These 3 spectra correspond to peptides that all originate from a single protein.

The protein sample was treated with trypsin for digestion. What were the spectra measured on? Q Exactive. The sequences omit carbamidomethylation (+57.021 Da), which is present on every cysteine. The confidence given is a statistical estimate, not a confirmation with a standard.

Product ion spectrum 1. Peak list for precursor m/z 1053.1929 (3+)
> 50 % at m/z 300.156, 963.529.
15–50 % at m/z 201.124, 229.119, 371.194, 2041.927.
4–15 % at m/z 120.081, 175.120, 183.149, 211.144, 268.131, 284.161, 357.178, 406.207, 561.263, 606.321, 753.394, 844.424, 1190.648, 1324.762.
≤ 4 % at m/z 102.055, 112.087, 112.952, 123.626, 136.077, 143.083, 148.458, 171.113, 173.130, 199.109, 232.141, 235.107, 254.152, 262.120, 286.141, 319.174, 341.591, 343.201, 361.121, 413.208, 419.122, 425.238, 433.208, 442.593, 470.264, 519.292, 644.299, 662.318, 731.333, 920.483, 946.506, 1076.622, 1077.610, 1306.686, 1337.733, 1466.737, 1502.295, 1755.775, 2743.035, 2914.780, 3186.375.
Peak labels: 175.12 -> y1 +R | 232.14 -> y2 +G | 319.17 -> y3 +S | 406.21 -> y4 +S | 519.29 -> y5 +L | 606.32 -> y6 +S | 753.39 -> y7 +F | 963.53 -> y9 +PI | 1076.62 -> y10 +I | 1190.65 -> y11 +N | 1337.73 -> y12 +F | 229.12 -> b2 +DI | 300.16 -> b3 +A | 371.19 -> b4 +A | 470.26 -> b5 +V | 946.51 -> y9-NH3 | 201.12 -> a2 | 343.20 -> a4 | 143.08 -> int(AA) | 171.11 -> int(AV) | 183.15 -> int(IP-CO) | 199.11 -> int(PT) | 211.14 -> int(IP) | 235.11 -> int(SF) | 262.12 -> int(FN) | 268.13 -> int(PTS-H2O) | 286.14 -> int(PTS) | 361.12 -> int(ACE) | 419.12 -> int(CEE) | 433.21 -> int(PTSF) | 662.32 -> int(PTSFQT) | 102.06 -> imm. E | 112.09 -> imm. R-NH3 | 120.08 -> imm. F
Possible peptides:
  DIAAVPTSFQTSIACEEFNIPIFSLSSGR: very high, 99%

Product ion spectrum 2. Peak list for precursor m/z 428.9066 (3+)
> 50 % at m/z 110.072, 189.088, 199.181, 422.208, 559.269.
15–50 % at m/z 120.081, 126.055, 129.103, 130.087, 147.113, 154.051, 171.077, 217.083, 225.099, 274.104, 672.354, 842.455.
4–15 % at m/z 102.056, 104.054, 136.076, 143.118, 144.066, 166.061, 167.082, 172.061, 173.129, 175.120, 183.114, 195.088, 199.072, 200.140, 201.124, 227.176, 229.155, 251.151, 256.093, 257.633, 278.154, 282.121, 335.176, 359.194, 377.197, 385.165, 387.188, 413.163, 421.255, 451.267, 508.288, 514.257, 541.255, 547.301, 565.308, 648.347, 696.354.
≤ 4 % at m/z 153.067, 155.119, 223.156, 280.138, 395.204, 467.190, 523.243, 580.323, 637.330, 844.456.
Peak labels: 147.11 -> y1 +K | 278.15 -> y2 +M | 335.18 -> y3 +G | 422.21 -> y4 +S | 559.27 -> y5 +H | 280.14 -> y5 2+ | 672.35 -> y6 +I | 842.46 -> y8 +GL | 227.18 -> b2 +LI | 129.10 -> y1-H2O | 130.09 -> y1-NH3 | 541.26 -> y5-H2O | 199.18 -> a2 | 173.13 -> int(IS-CO) | 183.11 -> int(IS-H2O) | 189.09 -> int(SE-CO) | 199.07 -> int(SE-H2O) | 201.12 -> int(IS) | 217.08 -> int(SE) | 223.16 -> int(IH-CO) | 225.10 -> int(HS) | 251.15 -> int(IH) | 256.09 -> int(SEG-H2O) | 274.10 -> int(SEG) | 282.12 -> int(HSG) | 387.19 -> int(ISEG) | 395.20 -> int(IHSG) | 413.16 -> int(HSGM) | 421.26 -> int(GLIH) | 451.27 -> int(LIHS) | 102.06 -> imm. E | 104.05 -> imm. M | 110.07 -> imm. H
Possible peptides:
  LISEGLIHSGMK: very high, 99%

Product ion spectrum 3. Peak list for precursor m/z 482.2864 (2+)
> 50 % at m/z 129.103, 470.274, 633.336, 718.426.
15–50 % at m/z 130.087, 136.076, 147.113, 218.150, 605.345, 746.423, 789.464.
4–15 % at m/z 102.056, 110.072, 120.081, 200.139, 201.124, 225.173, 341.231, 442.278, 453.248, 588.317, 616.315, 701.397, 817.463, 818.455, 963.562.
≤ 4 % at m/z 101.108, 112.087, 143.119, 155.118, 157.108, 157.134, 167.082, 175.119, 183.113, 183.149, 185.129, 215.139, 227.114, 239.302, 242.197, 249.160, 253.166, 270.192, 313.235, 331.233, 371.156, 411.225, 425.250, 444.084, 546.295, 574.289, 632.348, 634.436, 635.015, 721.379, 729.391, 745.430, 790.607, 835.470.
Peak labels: 147.11 -> y1 +K | 218.15 -> y2 +A | 331.23 -> y3 +I | 270.19 -> b2 +RL | 341.23 -> b3 +A | 470.27 -> b4 +E | 633.34 -> b5 +Y | 746.42 -> b6 +I | 817.46 -> b7 +A | 129.10 -> y1-H2O | 130.09 -> y1-NH3 | 200.14 -> y2-H2O | 201.12 -> y2-NH3 | 253.17 -> b2-NH3 | 453.25 -> b4-NH3 | 616.32 -> b5-NH3 | 729.39 -> b6-NH3 | 242.20 -> a2 | 313.24 -> a3 | 442.28 -> a4 | 605.35 -> a5 | 718.43 -> a6 | 789.46 -> a7 | 963.56 -> prec | 157.13 -> int(LA-CO) | 185.13 -> int(LA) | 101.11 -> imm. K | 102.06 -> imm. E | 112.09 -> imm. R-NH3 | 136.08 -> imm. Y
Possible peptides:
  RLAEYIAK: very high, 99%

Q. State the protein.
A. Ribose-5-phosphate isomerase A (rpiA, A0AA87TEU0, Treponema medium).

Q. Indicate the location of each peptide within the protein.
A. LISEGLIHSGMK (22-33), RLAEYIAK (48-55), DIAAVPTSFQTSIACEEFNIPIFSLSSGR (60-88).

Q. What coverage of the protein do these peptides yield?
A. 20% of the protein: 49 of 243 residues.